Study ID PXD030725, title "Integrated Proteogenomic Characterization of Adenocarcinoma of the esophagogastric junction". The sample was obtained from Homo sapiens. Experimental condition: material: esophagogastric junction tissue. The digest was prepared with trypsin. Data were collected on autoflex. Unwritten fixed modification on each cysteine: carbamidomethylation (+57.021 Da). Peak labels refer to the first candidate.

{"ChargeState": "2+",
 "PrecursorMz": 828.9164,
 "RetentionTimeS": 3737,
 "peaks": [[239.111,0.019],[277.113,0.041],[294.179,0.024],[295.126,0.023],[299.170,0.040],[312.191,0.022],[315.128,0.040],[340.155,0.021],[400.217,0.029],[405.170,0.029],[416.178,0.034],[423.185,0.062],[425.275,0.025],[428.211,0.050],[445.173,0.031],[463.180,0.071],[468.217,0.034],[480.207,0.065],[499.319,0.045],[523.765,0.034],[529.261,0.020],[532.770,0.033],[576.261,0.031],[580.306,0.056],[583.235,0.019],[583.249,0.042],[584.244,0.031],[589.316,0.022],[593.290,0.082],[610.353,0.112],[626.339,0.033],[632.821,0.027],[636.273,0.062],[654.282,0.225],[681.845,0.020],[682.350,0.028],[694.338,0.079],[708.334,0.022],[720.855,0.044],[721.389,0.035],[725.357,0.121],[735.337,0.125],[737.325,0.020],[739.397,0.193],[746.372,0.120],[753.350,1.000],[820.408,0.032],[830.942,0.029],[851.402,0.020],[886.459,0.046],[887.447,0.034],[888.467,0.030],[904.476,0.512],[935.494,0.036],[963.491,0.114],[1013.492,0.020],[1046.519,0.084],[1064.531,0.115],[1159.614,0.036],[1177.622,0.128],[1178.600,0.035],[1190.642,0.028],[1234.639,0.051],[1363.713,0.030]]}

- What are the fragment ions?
  - b2, 239.11
- y2-H2O, 277.11
- internal-PLT-H2O, 294.18
- y2, 295.13
- internal-LGQ, 299.17
- internal-PLT, 312.19
- internal-QDA, 315.13
- internal-TLGQ, 400.22
- y3-H2O, 405.17
- internal-TQDA, 416.18
- y3, 423.19
- internal-PLTL, 425.28
- internal-LGQE, 428.21
- y4-NH3, 463.18
- b4, 468.22
- y4, 480.21
- b10-H2O++, 523.77
- b10++, 532.77
- y5-NH3, 576.26
- b11-H2O++, 580.31
- b5, 583.25
- b11++, 589.32
- y5, 593.29
- internal-PLTLGQ, 610.35
- b6-H2O, 636.27
- b6, 654.28
- b13++, 681.85
- b13++ iso1, 682.35
- y6, 694.34
- a7, 725.36
- b7-H2O, 735.34
- b14++, 746.37
- b7, 753.35
- prec-NH3++, 820.41
- y8-H2O, 886.46
- y8-NH3, 887.45
- y8, 904.48
- a9, 935.49
- b9, 963.49
- b10-H2O, 1046.52
- b10, 1064.53
- b11-H2O, 1159.61
- b11, 1177.62
- b12, 1234.64

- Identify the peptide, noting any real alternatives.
  THTQDAVPLTLGQEF - 0.99

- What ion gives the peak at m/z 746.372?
  m/z 746.372 is due to b14++, that is, the first 14 residues (THTQDAVPLTLGQE), charge 2+.

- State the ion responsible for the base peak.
  The peak at m/z 753.350 comes from b7, that is, the first 7 residues (THTQDAV), charge 1+.

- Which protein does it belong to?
  Fumarate hydratase, mitochondrial (FH, P07954), residues 234 to 248.

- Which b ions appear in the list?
  b2, b4, b5, b6, b7, b9, b10, b11, b12, b13 and b14.